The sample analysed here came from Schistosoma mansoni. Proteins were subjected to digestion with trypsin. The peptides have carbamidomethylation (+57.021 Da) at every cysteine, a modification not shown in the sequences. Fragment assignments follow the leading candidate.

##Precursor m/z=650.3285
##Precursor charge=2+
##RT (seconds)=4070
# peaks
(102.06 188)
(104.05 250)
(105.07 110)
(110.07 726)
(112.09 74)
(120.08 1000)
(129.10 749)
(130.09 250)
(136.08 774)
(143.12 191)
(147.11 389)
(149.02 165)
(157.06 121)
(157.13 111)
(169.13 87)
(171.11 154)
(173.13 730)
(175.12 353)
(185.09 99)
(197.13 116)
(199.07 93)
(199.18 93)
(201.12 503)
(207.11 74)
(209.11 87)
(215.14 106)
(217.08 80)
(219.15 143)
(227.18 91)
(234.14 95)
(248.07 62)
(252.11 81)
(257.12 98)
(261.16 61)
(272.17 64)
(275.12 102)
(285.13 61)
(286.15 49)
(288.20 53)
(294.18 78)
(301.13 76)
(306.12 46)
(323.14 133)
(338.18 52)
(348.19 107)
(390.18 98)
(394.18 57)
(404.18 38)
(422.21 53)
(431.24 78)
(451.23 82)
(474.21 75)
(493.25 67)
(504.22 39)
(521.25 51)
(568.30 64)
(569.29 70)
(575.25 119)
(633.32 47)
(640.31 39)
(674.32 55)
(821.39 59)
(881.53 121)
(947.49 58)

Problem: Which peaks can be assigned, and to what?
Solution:
- 147.11: y1
- 294.18: y2
- 431.24: y3
- 568.30: y4
- 306.12: b3
- 129.10: y1-H2O
- 130.09: y1-NH3
- 157.06: b2-H2O
- 102.06: E immonium
- 104.05: M immonium
- 110.07: H immonium
- 120.08: F immonium

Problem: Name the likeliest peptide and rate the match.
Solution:
- SSMEALIHHFK (almost certain, 98%)